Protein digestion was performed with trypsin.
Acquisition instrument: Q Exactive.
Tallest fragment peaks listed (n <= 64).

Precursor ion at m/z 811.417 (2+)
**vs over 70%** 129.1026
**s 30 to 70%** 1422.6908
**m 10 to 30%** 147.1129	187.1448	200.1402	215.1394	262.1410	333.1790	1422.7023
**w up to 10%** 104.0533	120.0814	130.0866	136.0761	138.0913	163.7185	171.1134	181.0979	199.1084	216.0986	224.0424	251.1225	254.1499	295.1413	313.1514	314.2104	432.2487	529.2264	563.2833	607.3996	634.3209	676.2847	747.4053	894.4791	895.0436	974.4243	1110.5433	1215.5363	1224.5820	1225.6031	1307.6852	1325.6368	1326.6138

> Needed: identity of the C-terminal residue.
Lysine, K.

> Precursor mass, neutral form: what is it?
1620.819 Da, where the mass equals 2 times (m/z − 1.00728).

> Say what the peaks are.
- 147.1129: y(1) +K
- 262.1410: y(2) +D
- 333.1790: y(3) +A
- 432.2487: y(4) +V
- 563.2833: y(5) +M
- 634.3209: y(6) +A
- 747.4053: y(7) +I
- 894.4791: y(8) +F
- 1110.5433: y(10) +SE
- 1224.5820: y(11) +N
- 1325.6368: y(12) +T
- 1422.6908: y(13) +P
- 200.1402: b(2) +AK
- 129.1026: y(1)-H2O
- 130.0866: y(1)-NH3
- 171.1134: int. VA
- 181.0979: int. PT-H2O
- 199.1084: int. PT
- 216.0986: int. TN
- 295.1413: int. PTN-H2O
- 313.1514: int. PTN
- 529.2264: int. PTNSE
- 104.0533: immonium M
- 120.0814: immonium F

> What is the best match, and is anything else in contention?
AKPTNSEFIAMVADK, 99%

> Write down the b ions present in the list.
b2.